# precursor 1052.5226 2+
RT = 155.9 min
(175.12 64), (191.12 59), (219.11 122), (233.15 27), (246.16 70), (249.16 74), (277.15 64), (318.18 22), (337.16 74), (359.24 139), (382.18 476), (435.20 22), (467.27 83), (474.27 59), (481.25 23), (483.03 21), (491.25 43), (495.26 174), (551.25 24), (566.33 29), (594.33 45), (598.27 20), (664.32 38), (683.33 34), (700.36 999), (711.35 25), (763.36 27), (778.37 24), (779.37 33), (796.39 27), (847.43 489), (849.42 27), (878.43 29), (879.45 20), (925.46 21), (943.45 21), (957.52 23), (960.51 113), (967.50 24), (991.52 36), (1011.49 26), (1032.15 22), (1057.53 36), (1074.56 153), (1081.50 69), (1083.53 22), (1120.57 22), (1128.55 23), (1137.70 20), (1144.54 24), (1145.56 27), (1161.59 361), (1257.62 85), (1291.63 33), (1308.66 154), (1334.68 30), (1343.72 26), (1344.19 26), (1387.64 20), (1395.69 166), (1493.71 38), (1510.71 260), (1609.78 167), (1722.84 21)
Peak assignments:
175.12: y1
246.16: y2
359.24: y3
474.27: y4
700.36: y6
847.43: y7
960.51: y8
1074.56: y9
1161.59: y10
1308.66: y11
1395.69: y12
1510.71: y13
1609.78: y14
219.11: b2
382.18: b3
495.26: b4
594.33: b5
796.39: b7
943.45: b8
1144.54: b10
1257.62: b11
683.33: y6-NH3
1057.53: y9-NH3
1291.63: y11-NH3
191.12: a2
467.27: a4
566.33: a5
249.16: YI-CO internal
277.15: YI internal
491.25: YIVD internal
Plausible peptides:
1) AFYIVDSFSNLFPEDIAR (prob. 0.99)
Modifications: none
Precursor error: -0.3 ppm
Backbone bonds with an ion: 15 of 17
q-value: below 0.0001
Organism: [Clostridium] asparagiforme

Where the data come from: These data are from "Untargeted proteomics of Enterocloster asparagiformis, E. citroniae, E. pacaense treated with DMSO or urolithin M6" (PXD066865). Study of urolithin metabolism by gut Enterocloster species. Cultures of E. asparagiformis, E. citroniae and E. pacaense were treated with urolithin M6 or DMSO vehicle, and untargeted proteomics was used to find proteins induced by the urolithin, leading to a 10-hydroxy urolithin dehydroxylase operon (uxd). The sample: material: cell lysate; treatment: vehicle (DMSO); time: 4 h. Proteolytic enzyme: trypsin. Instrument = Orbitrap Fusion.